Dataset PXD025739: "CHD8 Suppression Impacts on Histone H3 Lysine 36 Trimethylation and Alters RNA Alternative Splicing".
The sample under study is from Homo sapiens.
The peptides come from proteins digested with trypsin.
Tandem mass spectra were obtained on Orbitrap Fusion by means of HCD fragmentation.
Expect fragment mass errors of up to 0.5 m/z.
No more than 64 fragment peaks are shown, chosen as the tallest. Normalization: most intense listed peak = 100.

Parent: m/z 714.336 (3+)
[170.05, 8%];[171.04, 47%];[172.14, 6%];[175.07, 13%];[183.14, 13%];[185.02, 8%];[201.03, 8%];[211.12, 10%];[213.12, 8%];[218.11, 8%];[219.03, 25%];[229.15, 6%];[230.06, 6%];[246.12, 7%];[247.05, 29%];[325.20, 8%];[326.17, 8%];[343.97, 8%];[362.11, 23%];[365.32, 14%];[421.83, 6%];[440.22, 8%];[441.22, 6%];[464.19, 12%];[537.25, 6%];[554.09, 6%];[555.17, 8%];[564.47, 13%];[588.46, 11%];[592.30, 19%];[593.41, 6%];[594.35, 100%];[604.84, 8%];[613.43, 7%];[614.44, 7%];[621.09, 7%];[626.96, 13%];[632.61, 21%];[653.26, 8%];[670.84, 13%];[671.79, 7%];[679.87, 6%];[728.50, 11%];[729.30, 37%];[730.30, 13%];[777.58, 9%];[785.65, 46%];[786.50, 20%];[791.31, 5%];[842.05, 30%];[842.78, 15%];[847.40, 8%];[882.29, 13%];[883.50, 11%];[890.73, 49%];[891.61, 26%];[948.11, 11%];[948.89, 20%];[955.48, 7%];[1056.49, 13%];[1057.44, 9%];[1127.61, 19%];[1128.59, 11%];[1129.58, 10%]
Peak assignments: 890.73 y16++ | 785.65 y14++ | 729.30 y6 | 842.05 y15++ | 247.05 b2 | 219.03 a2 | 362.11 b3 | 632.61 y17+++ | 1127.61 y10 | 592.30 y5 | 365.32 y6++ | 670.84 y12++ | 564.47 y10++ | 1056.49 y9 | 730.30 y6 13C | 175.07 y1 | 464.19 y4 | 728.50 y13++ | 948.11 y17++ | 1128.59 y10 13C | 1057.44 y9 13C | 604.84 y11-H2O++ | 955.48 y8 | 593.41 y5 13C | 229.15 b2-H2O | 421.83 y7++
Assignment: N[+0.9840]MDPLNDNVATLLHQSSDR - 90%
Formula: C87H141N27O34S
Share of listed intensity explained: 49%
Bonds covered: 14 of 18
Species: Homo sapiens
Neutral mass: 2139.986 Da
Stretches of unproven order: N1-M2, N8-V9, S16-D18